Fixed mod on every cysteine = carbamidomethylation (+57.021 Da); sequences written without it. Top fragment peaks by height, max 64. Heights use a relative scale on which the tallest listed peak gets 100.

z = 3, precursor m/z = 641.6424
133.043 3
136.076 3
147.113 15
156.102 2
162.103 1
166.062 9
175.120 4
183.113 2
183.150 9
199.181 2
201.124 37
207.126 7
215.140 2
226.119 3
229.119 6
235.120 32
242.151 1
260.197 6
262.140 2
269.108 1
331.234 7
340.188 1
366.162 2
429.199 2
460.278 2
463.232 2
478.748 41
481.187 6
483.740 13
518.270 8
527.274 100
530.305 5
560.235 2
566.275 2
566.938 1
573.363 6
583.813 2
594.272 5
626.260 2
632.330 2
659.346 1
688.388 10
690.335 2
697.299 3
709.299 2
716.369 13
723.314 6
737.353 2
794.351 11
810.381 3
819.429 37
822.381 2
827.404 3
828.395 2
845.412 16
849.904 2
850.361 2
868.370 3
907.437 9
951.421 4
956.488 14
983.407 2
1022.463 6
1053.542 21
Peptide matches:
#1 FSIQTMCPIEGEGNIAR | 0.90
Elemental formula: C81H131N23O27S2
Calculated monoisotopic mass: 1921.9026 Da
Error: +1.4 ppm
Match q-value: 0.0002
Measured neutral mass: 1921.905 Da
Order not fixed by the main ion series: F1-C7, P8-I9, G13-A16
Fragment ions:
y8: 845.412
y7: 716.369
y5: 530.305
y1: 175.120
imm C(cam): 133.043
y8-H2O: 827.404
b7: 868.370
b6-H2O: 690.335
b7-H2O: 850.361
y6: 659.346

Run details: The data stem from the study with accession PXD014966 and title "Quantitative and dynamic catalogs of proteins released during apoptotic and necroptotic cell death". The sample was obtained from Homo sapiens. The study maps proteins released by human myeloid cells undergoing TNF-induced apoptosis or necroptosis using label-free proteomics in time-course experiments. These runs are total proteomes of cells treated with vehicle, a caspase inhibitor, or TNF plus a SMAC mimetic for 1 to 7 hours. Recorded for this sample: time: 7 h; method: label-free. Proteins were digested with trypsin. Precursors were fragmented using HCD.